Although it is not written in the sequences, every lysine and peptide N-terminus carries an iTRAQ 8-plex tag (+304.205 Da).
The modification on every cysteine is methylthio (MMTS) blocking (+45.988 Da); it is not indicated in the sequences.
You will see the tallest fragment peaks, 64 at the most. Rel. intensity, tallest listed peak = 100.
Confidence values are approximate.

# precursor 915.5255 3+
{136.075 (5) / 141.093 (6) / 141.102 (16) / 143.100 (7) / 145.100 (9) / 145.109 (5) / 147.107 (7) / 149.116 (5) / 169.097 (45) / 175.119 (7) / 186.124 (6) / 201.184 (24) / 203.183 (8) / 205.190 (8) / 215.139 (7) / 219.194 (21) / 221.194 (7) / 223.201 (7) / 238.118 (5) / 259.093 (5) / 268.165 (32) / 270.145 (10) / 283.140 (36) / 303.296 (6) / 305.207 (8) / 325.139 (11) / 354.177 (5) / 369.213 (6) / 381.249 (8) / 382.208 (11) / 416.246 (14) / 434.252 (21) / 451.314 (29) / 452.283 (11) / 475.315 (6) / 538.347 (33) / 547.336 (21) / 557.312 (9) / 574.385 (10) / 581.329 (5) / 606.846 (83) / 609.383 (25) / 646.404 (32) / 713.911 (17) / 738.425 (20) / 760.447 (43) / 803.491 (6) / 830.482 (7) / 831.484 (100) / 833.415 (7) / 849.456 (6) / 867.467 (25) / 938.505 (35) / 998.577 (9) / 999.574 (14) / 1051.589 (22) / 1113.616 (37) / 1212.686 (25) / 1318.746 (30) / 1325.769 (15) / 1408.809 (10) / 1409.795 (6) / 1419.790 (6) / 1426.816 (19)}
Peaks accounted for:
y1+ +K	451.314
y2+ +S	538.347
y3+ +A	609.383
y4+ +E	738.425
y5+ +E	867.467
y6+ +A	938.505
y7+ +L	1051.589
y10+ +PAV	1318.746
y11+ +T	1419.790
b1+ +E	434.252
b2+ +L	547.336
b3+ +V	646.404
b4+ +N	760.447
b5+ +A	831.484
b7+ +PA	999.574
b8+ +N	1113.616
b9+ +V	1212.686
b10+ +L	1325.769
b11+ +T	1426.816
y5-H2O+	849.456
b11-H2O+	1408.809
b11-NH3+	1409.795
a5+	803.491
int. AP-CO	141.102
int. AP	169.097
int. LT	215.139
int. EE	259.093
int. PAV	268.165
int. TPA	270.145
int. NAP	283.140
int. NAPA	354.177
int. TPAV	369.213
int. PAVL	381.249
int. VNAP	382.208
int. PAVLA	452.283
int. PAVLAE	581.329
Call: ELVNAPANVLTPAVLAEEASK
Confidence: 0.99
Other candidates: none close
PTMs: only the fixed ones; Intensity explained: 71%; Precursor neutral mass: 2743.555 Da; Residues whose order the peaks leave open: P6-A7, P12-V14

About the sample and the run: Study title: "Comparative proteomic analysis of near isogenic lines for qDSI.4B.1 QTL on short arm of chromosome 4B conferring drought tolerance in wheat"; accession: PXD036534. Sample: Triticum aestivum. Near-isogenic wheat lines differing at the drought tolerance QTL qDSI.4B.1 on chromosome 4BS (tolerant versus susceptible isolines) were grown under well-watered or drought stress conditions, and flag leaves were sampled 7 days after anthesis. Leaf proteomes were compared by iTRAQ 8-plex labelling to find proteins behind the tolerance, with three biological replicates. Recorded for this sample: strain: near-isogenic line pair qDSI.4B.1-8; material: flag leaf; time: 7 days after anthesis; fraction: 8. Enzyme used for proteolysis: trypsin. The mass spectrometer was Q Exactive HF.